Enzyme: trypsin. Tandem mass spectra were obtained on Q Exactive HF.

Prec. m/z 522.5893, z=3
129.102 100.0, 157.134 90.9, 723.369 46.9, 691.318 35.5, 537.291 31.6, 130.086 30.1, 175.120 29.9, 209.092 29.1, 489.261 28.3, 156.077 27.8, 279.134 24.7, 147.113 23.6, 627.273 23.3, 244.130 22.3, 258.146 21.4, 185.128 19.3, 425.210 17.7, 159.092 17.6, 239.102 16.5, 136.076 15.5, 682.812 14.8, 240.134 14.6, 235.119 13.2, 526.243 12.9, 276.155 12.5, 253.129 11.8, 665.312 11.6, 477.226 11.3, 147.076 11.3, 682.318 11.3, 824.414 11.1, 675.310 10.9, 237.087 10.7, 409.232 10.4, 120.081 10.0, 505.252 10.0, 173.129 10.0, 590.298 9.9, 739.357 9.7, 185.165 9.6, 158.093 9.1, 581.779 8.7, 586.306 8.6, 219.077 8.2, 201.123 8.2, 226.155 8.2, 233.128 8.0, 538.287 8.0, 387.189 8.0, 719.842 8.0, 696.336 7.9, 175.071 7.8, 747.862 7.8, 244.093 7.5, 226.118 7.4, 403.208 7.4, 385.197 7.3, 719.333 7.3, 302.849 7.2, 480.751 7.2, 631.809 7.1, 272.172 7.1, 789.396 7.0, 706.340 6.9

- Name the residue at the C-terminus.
  K, lysine.

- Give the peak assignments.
  129.10 y1-H2O
130.09 y1-NH3
136.08 immonium Y
147.11 y1
157.13 a2
185.13 b2
258.15 y2-H2O
276.16 y2
387.19 b4
480.75 y7-NH3(2+)
489.26 y7(2+)
581.78 y9-NH3(2+)
665.31 y5
682.32 y11-H2O(2+)
682.81 y11-NH3(2+)
691.32 y11(2+)
747.86 y12(2+)

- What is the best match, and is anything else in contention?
    ALSDSDRRPYEEK (99%)